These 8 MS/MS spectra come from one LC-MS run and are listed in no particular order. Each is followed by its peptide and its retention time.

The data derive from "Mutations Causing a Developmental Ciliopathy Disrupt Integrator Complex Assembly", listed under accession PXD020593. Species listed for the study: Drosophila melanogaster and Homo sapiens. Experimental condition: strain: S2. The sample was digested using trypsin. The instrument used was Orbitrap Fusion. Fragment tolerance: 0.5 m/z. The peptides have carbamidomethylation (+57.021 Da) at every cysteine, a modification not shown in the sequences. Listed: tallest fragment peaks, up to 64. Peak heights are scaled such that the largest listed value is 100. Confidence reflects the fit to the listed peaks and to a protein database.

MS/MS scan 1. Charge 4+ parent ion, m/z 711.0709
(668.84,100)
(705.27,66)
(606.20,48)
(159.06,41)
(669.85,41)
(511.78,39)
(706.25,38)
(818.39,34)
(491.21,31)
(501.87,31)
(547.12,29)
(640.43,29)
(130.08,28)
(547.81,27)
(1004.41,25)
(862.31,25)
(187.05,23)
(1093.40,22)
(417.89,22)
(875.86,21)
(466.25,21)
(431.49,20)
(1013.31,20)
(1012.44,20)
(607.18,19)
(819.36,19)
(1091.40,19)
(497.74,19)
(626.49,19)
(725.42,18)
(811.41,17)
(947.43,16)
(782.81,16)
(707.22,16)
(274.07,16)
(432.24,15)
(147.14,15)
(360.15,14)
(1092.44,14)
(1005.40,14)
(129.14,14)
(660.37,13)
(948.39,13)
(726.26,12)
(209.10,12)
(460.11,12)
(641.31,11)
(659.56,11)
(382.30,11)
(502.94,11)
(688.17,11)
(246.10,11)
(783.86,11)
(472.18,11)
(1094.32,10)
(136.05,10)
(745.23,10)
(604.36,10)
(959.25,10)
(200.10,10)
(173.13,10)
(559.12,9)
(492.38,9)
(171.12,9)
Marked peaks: 130.08 = y1-NH3 | 147.14 = y1 | 159.06 = W immonium | 209.10 = b2 | 246.10 = y2 | 360.15 = y3 | 382.30 = b8²⁺ | 491.21 = y4 | 492.38 = y4 M+1 | 511.78 = b10²⁺ | 606.20 = y5 | 607.18 = y5 M+1 | 640.43 = b12²⁺ | 668.84 = b13²⁺ | 705.27 = y6 | 725.42 = b14²⁺ | 745.23 = b8-H2O | 782.81 = b15²⁺ | 811.41 = b16²⁺ | 818.39 = y7 | 819.36 = y7 M+1 | 862.31 = b9 | 875.86 = b17²⁺ | 947.43 = y8 | 1004.41 = y9 | 1005.40 = y9 M+1 | 1012.44 = b20²⁺ | 1091.40 = y10 | 1092.44 = y10 M+1 | 1093.40 = b11 | 1094.32 = b11 M+1
Proposed peptide: HASHTGDGVCAWGIDGESGEIVDMNVK (prob. 99%)
tR = 23.6 min

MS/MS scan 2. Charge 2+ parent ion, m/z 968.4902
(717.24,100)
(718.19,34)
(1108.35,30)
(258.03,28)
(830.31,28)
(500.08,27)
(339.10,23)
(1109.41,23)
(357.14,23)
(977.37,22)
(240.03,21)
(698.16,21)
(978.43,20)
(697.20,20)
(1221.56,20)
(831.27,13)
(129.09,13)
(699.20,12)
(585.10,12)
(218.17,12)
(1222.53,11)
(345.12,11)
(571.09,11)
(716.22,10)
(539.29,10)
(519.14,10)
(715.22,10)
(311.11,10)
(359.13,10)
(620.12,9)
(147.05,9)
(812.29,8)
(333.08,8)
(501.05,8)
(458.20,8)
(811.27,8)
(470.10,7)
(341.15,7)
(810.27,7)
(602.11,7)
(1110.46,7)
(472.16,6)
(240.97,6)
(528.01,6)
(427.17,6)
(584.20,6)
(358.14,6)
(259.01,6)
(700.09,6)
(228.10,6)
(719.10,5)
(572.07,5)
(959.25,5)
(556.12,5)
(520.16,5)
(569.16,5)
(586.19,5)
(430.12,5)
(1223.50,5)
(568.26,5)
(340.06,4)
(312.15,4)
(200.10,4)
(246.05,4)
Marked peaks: 129.09 = y1-H2O | 147.05 = y1 | 200.10 = y2-H2O | 218.17 = y2 | 240.03 = b2-H2O | 258.03 = b2 | 333.08 = y3 | 339.10 = b3-H2O | 357.14 = b3 | 358.14 = b3 M+1 | 470.10 = b4-H2O | 519.14 = y4 | 520.16 = y4 M+1 | 584.20 = b5-H2O | 585.10 = b5-NH3 | 586.19 = b5-NH3 M+1 | 620.12 = y5 | 697.20 = b6-H2O | 698.16 = b6-NH3 | 699.20 = b6-NH3 M+1 | 715.22 = b6 | 717.24 = y6 | 718.19 = y6 M+1 | 810.27 = b7-H2O | 811.27 = b7-NH3 | 812.29 = y7-H2O | 830.31 = y7 | 831.27 = y7 M+1 | 977.37 = y8 | 1108.35 = y9 | 1109.41 = y9 M+1 | 1221.56 = y10 | 1222.53 = y10 M+1
Proposed peptide: EQVMNLLMFLPTWDAK (prob. 99%)
tR = 40.6 min

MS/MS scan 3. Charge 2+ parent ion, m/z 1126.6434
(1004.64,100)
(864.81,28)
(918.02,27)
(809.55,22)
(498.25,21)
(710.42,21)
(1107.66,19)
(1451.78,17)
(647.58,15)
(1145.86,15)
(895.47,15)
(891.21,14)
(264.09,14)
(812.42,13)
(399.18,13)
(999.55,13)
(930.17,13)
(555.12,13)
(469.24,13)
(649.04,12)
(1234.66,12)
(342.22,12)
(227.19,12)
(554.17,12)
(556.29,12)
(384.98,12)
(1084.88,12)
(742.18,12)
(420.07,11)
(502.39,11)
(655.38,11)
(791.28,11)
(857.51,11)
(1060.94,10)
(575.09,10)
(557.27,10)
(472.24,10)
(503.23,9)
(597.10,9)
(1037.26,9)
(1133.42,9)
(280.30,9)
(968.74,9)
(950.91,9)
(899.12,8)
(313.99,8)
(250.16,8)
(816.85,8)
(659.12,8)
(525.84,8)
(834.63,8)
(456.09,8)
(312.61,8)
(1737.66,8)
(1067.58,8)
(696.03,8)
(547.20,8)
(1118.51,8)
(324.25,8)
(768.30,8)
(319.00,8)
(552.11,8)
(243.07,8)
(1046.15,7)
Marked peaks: 227.19 = b2-H2O | 324.25 = b3-H2O | 342.22 = b3 | 399.18 = b4 | 498.25 = b5 or y4 | 555.12 = b6 | 647.58 = y12²⁺ | 710.42 = y6 | 809.55 = y7 | 1004.64 = y20²⁺ | 1107.66 = y10 | 1118.51 = prec-NH3²⁺ | 1451.78 = y14
Proposed peptide: MLPGVGVFGTGEIANVLVPLLR (prob. 99%)
tR = 42.6 min

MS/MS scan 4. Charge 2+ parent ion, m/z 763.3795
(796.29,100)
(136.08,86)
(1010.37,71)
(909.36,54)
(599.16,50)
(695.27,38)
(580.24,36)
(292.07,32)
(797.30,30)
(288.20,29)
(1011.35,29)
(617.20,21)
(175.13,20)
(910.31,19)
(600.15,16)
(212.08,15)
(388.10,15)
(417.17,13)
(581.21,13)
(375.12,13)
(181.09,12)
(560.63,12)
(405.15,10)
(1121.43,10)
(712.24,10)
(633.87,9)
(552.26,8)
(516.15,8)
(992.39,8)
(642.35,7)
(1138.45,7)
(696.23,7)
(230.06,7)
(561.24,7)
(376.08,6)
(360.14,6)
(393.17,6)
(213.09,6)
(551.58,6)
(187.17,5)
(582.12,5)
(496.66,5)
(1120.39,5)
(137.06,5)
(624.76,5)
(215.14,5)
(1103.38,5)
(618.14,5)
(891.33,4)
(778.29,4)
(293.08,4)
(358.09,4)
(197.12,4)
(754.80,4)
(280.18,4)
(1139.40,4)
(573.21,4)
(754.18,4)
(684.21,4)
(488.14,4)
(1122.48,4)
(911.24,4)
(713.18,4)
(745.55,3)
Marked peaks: 136.08 = Y immonium | 175.13 = y1 | 197.12 = a2 | 288.20 = y2 | 360.14 = a3 | 388.10 = b3 | 417.17 = y3 | 488.14 = a4 | 516.15 = b4 | 580.24 = y4 | 581.21 = y4 M+1 | 599.16 = b5-H2O | 617.20 = b5 | 618.14 = b5 M+1 | 695.27 = y5 | 696.23 = y5 M+1 | 712.24 = b6-H2O | 778.29 = y6-H2O | 796.29 = y6 | 797.30 = y6 M+1 | 891.33 = y7-H2O | 909.36 = y7 | 910.31 = y7 M+1 | 992.39 = y8-H2O | 1010.37 = y8 | 1011.35 = y8 M+1 | 1120.39 = y9-H2O | 1121.43 = y9-NH3 | 1122.48 = y9-NH3 M+1 | 1138.45 = y9 | 1139.40 = y9 M+1
Proposed peptide: (pyro)-QLYQTLTDYEIR (prob. 99%)
tR = 33.5 min

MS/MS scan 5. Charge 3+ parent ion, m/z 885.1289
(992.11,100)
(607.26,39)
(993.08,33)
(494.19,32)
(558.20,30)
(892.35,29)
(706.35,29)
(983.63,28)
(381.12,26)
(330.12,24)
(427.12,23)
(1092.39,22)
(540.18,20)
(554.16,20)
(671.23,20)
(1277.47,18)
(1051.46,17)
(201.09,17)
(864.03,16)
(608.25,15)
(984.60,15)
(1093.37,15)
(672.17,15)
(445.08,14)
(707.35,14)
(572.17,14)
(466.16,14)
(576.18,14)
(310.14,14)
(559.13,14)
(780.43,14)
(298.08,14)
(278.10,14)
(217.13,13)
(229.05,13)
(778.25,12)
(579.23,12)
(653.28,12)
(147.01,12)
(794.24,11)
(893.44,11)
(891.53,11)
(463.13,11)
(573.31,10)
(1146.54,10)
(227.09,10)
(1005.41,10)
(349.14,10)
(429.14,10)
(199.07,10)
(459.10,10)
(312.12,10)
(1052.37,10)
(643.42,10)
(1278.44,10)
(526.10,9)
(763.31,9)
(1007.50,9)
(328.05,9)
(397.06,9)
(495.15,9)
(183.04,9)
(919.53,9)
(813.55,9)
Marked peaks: 147.01 = y1 | 201.09 = a2 | 229.05 = b2 | 278.10 = y2 | 349.14 = y3 | 427.12 = b4-H2O | 445.08 = b4 | 463.13 = y4 | 540.18 = b5-H2O | 558.20 = b5 | 576.18 = y5 | 653.28 = b6-H2O | 671.23 = b6 | 778.25 = y7 | 892.35 = y8 | 893.44 = y8 M+1 | 992.11 = y19²⁺ | 1005.41 = y9 | 1051.46 = b10 | 1052.37 = b10 M+1 | 1092.39 = y10 | 1093.37 = y10 M+1 | 1146.54 = b11-H2O | 1277.47 = y12 | 1278.44 = y12 M+1
Proposed peptide: EVSELLPPDAILVGQSLNSDLNAMK (prob. 99%)
tR = 37.3 min

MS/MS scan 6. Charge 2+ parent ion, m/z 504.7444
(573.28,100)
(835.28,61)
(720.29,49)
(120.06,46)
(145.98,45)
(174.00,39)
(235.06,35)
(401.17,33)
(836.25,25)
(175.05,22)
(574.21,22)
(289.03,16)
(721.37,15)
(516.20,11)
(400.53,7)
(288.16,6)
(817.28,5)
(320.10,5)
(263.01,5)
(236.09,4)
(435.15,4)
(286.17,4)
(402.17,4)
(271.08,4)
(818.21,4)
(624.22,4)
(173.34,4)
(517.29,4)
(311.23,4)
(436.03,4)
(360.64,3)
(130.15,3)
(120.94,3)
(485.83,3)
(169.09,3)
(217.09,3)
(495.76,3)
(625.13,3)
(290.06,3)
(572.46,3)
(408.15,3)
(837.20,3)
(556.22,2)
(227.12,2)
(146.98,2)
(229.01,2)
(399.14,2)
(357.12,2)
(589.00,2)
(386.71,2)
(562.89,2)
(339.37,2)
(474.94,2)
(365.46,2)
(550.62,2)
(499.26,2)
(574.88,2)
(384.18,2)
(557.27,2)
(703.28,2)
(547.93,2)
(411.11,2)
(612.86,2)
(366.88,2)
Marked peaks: 120.06 = F immonium | 145.98 = a1 | 174.00 = b1 | 175.05 = y1 | 288.16 = y2 | 289.03 = b2 | 360.64 = y6²⁺ | 401.17 = y3 | 402.17 = y3 M+1 | 408.15 = a3 | 516.20 = y4 | 517.29 = y4 M+1 | 556.22 = y5-NH3 | 573.28 = y5 | 574.21 = y5 M+1 | 720.29 = y6 | 721.37 = y6 M+1 | 835.28 = y7 | 836.25 = y7 M+1
Proposed peptide: (ac)-MDFGDLLR (prob. 99%)
tR = 37.9 min

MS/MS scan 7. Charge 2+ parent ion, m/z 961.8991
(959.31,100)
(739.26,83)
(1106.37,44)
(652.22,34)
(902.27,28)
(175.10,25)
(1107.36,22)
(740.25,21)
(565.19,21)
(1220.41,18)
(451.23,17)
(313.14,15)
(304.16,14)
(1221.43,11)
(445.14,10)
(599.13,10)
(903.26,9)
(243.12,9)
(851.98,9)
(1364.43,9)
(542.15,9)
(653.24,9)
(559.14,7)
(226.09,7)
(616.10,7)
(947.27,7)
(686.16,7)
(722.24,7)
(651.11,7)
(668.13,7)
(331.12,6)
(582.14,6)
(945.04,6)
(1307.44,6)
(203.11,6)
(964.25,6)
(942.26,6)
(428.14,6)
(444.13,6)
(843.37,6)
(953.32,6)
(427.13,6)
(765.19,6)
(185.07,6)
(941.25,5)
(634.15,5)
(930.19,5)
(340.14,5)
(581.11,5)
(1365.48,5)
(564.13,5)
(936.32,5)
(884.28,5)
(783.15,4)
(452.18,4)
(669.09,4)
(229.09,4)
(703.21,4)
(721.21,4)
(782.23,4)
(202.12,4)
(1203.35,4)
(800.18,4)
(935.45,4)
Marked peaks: 175.10 = y1 | 185.07 = b2-H2O | 203.11 = b2 | 304.16 = y2 | 313.14 = b3-H2O | 331.12 = b3 | 427.13 = b4-H2O | 428.14 = b4-NH3 | 445.14 = b4 | 451.23 = y3 | 452.18 = y3 M+1 | 542.15 = b5-NH3 | 559.14 = b5 | 565.19 = y4 | 599.13 = b6-NH3 | 616.10 = b6 | 634.15 = y5-H2O | 652.22 = y5 | 653.24 = y5 M+1 | 686.16 = b7-NH3 | 703.21 = b7 | 721.21 = y6-H2O | 722.24 = y6-NH3 | 739.26 = y6 | 740.25 = y6 M+1 | 800.18 = b8-NH3 | 851.98 = y15-H2O²⁺ | 884.28 = y7-H2O | 902.27 = y7 | 903.26 = y7 M+1 | 936.32 = a9 | 941.25 = y8-H2O | 942.26 = y8-NH3 | 947.27 = b9-NH3 | 959.31 = y8 | 964.25 = b9 | 1106.37 = y9 | 1107.36 = y9 M+1 | 1203.35 = y10-NH3 | 1220.41 = y10 | 1221.43 = y10 M+1 | 1307.44 = y11 | 1364.43 = y12 | 1365.48 = y12 M+1
Proposed peptide: DSQNNGSNFGYSSNFER (prob. 99%)
tR = 19.4 min

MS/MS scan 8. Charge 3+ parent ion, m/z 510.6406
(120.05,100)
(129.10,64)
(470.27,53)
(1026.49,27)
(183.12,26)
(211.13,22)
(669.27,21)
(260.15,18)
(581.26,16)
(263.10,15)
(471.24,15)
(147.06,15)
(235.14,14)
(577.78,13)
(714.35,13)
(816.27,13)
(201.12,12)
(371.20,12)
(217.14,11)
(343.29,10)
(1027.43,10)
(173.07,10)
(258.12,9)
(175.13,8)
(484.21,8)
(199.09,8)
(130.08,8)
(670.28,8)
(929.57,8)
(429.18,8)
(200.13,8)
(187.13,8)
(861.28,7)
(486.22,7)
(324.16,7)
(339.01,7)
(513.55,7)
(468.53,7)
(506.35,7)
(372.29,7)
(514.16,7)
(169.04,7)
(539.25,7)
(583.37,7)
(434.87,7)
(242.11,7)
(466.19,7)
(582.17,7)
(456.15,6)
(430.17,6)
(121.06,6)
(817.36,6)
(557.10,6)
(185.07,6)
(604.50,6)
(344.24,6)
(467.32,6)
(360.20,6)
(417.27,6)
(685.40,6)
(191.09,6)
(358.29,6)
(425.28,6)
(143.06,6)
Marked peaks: 120.05 = F immonium | 129.10 = y1-H2O | 147.06 = y1 | 187.13 = y3²⁺ | 235.14 = a2 | 242.11 = y2-H2O | 260.15 = y2 | 263.10 = b2 | 470.27 = y4 | 471.24 = y4 M+1 | 486.22 = b4-H2O | 577.78 = y10²⁺ | 581.26 = y5-NH3 | 582.17 = y5-NH3 M+1 | 669.27 = y6 | 670.28 = y6 M+1 | 714.35 = b6 | 861.28 = b7 | 929.57 = y8 | 1026.49 = y9 | 1027.43 = y9 M+1
Proposed peptide: FDIKPLFAQPIIK (prob. 99%)
tR = 29.1 min